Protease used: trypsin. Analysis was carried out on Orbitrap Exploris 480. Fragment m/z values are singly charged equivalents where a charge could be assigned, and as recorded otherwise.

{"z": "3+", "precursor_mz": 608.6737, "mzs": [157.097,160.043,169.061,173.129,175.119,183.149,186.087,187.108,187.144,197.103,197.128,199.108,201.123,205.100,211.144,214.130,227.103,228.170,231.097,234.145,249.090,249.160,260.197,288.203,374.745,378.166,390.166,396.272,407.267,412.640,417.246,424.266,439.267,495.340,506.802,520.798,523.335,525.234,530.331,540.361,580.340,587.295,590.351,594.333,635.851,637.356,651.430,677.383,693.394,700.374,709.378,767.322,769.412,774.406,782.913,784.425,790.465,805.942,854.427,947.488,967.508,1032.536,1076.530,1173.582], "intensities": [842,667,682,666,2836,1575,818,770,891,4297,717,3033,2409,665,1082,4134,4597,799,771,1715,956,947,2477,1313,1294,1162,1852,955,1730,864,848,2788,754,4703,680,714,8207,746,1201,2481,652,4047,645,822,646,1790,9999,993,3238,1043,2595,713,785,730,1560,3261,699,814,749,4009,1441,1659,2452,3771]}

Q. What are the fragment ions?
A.
| m/z | ion |
|---|---|
| 260.20 | y2 |
| 407.27 | y3 |
| 637.36 | y5 |
| 784.43 | y6 |
| 947.49 | y7 |
| 1076.53 | y8 |
| 1173.58 | y9 |
| 587.30 | y9++ |
| 805.94 | y13++ |
| 214.13 | b2 |
| 424.27 | b4 |
| 523.34 | b5 |
| 651.43 | b6 |
| 374.75 | b7++ |
| 439.27 | b8++ |
| 520.80 | b9++ |
| 594.33 | b10++ |
| 709.38 | b12++ |
| 782.91 | b13++ |
| 197.10 | b2-NH3 |
| 635.85 | b11-H2O++ |
| 700.37 | b12-H2O++ |
| 396.27 | a4 |
| 495.34 | a5 |
| 183.15 | internal PI-CO |
| 199.11 | internal PE-CO |
| 211.14 | internal PI |
| 227.10 | internal PE |
| 228.17 | internal VK |
| 231.10 | internal TE |
| 378.17 | internal FTE |
| 390.17 | internal PEY |
| 525.23 | internal FTEF |
| 767.32 | internal PEYFTE |

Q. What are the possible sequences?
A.
1. GRPIVKPEYFTEFLK (prob. 99%)

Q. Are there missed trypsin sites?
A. Zero.

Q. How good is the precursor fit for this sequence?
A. Taking 608.6733 as the calculated m/z, the error equals +0.6 ppm.

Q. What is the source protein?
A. Nibrin (NBN, O60934), residues 168 to 182.

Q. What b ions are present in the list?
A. b2, b4, b5, b6, b7, b8, b9, b10, b12 and b13.